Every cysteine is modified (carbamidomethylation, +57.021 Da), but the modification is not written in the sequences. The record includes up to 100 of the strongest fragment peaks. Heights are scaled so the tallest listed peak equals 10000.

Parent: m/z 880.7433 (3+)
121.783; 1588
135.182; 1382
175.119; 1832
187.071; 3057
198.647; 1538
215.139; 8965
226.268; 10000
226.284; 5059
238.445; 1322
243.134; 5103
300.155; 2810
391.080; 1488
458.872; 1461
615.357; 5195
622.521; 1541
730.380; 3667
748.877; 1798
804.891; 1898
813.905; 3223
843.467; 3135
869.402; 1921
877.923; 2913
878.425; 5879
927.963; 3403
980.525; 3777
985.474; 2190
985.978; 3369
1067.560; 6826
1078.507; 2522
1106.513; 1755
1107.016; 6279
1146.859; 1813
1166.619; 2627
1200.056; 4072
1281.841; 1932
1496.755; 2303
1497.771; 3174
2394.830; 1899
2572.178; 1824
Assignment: LEGEGGEDVEESGWVSHLDGVQGVR
How sure: firm, 99%
PTMs: none; Precursor mass error: -0.7 ppm; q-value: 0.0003; Protein: Uncharacterized protein (CHLRE_11g467692v5, A0A2K3D7P9); Position in protein: 508-532; Taxon: Chlamydomonas reinhardtii; Order not fixed by the main ion series: L1-E2, G5-V9, S12-W14, G20-V24
What each peak is: 175.119 (y1); 187.071 (int. EG); 215.139 (a2); 243.134 (b2); 300.155 (b3); 615.357 (y6); 730.380 (y7); 748.877 (y14(2+)); 804.891 (y15-NH3(2+)); 843.467 (y8); 869.402 (y16-NH3(2+)); 877.923 (y16(2+)); 878.425 (y16(2+) 13C); 980.525 (y9); 1067.560 (y10); 1106.513 (y21(2+)); 1166.619 (y11); 1496.755 (y14); 1497.771 (y14 13C)

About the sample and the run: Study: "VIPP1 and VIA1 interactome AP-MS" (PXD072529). Species in the dataset: Synechocystis sp. PCC 6803 and Chlamydomonas reinhardtii. Digitonin lysis, anti-VIPP1 (Protein A Dynabeads) or anti-FLAG M2 immunoprecipitation, SDS-PAGE, in-gel reduction, alkylation and trypsin digestion; nano-LC C18 with Orbitrap Exploris 480 FAIMS DDA or Orbitrap Astral DIA. Experimental condition: extract: co-immunoprecipitation eluate, in-gel trypsin digest. Digestion: trypsin. Fragmentation | HCD.